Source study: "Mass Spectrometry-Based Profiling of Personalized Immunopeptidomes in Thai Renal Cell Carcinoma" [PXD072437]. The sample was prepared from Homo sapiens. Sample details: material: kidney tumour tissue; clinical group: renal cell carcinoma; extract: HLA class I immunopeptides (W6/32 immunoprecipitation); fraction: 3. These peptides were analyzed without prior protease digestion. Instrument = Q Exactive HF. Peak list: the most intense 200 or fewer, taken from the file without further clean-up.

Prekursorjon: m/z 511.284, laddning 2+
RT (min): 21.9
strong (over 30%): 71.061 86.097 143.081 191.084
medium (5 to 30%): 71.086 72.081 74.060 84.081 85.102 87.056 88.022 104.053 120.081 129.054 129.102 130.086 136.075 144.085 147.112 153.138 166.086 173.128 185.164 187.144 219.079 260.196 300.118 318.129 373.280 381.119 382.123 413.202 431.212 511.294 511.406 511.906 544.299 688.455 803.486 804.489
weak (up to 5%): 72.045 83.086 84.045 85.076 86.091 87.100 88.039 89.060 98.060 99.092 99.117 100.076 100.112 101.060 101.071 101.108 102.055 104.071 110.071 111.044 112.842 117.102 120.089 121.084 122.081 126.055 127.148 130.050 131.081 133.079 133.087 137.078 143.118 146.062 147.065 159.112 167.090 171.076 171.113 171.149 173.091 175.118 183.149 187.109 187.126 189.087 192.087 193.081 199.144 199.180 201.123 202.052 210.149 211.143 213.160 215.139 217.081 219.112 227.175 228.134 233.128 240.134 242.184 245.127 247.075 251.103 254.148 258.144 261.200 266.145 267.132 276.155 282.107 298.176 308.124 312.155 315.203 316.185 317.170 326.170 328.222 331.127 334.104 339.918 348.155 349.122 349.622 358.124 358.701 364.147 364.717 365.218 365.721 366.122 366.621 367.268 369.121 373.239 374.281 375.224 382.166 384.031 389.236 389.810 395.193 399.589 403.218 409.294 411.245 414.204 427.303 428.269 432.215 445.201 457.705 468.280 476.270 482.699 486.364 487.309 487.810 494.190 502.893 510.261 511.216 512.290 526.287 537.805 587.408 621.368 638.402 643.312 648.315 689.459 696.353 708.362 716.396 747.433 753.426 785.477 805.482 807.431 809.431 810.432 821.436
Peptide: SMDTTLILK (very high)
Modifications: none
Calculated mass: 1020.5525 Da
Share of listed intensity explained: 33%
Taxon: Homo sapiens
Observed mass: 1020.553 Da
What each peak is:
immonium T	74.060
immonium K-NH3	84.081
immonium L/I	86.097
immonium L/I isotope	87.100
immonium D	88.039
immonium K	101.108
immonium M	104.053
y(1)-H2O	129.102
y(1)-NH3	130.086
y(1)	147.112
a(2)	191.084
a(2) isotope	192.087
b(2)	219.079
y(2)-H2O	242.184
y(2)	260.196
y(2) isotope	261.200
TTL-H2O internal	298.176
DTT-H2O internal	300.118
TTL internal	316.185
DTT internal	318.129
TLI internal	328.222
b(3)	334.104
y(3)	373.280
y(3) isotope	374.281
DTTL internal	431.212
DTTL internal isotope	432.215
y(4)	486.364
y(5)	587.408
y(6)	688.455
y(6) isotope	689.459
y(7)-H2O	785.477
y(7)	803.486
y(7) isotope	804.489
y(7) 2nd isotope	805.482